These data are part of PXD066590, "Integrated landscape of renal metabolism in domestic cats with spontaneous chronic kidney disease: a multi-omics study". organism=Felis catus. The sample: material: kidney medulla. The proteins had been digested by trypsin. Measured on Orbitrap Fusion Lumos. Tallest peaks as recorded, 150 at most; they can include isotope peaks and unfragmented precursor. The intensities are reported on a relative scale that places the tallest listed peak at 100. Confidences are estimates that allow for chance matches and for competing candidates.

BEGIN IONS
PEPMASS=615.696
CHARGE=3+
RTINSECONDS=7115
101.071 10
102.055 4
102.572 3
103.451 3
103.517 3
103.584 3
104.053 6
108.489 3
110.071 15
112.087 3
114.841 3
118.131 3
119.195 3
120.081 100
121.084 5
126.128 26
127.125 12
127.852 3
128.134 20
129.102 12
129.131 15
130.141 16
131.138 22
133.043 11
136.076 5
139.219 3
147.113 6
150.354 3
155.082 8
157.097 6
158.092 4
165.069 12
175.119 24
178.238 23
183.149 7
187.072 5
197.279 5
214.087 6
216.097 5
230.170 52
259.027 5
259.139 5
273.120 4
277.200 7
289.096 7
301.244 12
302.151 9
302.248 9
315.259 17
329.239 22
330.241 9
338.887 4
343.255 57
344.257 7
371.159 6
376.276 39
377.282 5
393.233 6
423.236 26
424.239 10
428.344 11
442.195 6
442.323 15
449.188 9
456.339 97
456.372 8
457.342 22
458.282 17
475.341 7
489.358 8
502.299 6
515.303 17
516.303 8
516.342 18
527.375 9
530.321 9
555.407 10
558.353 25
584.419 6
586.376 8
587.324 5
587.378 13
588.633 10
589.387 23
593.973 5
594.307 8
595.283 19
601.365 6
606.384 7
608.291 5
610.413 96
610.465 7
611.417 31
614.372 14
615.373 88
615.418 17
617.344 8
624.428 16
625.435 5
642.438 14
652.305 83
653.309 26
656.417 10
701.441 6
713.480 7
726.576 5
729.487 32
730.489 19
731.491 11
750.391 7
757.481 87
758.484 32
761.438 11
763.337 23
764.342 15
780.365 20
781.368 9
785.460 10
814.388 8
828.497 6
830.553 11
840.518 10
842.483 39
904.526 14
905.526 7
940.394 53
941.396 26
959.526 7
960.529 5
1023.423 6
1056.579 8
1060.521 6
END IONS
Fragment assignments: y1 +K(+229.16) at 376.276, y2 +V at 475.341, y3 +N at 589.387, y6 +DSL at 904.526, y7++ +V at 502.299, b1 +(+229.16)-L at 343.255, b2 +I at 456.339, b3 +A at 527.375, b4 +E at 656.417, b5 +E at 785.460, b6 +G at 842.483, b8 +VD at 1056.579, a1 at 315.259, a2 at 428.344, E immonium at 102.055, intact tag at 230.170, reporter at 126.128, reporter at 127.125, reporter at 128.134, reporter at 129.131, reporter at 130.141, reporter at 131.138, b1 13C at 344.257, y1 13C at 377.282, b2 13C at 457.342, y6 13C at 905.526
Proposed sequence: (+229.16)-LIAEEGVDSLNVK(+229.16), probability 0.99
PTMs: a TMT 6/10/11-plex tag on the N-terminus and a TMT 6/10/11-plex tag on K13; Formula: C76[13C]8H143N17[15N]2O26; Calculated mass: 1844.0661 Da; Backbone bonds with an ion: 11 of 12; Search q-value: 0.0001; Source protein: Mitochondrial proton/calcium exchanger protein (LETM1, A0ABI7YK53); Location: 360-372; Organism: Felis catus; Measured neutral mass: 1844.066 Da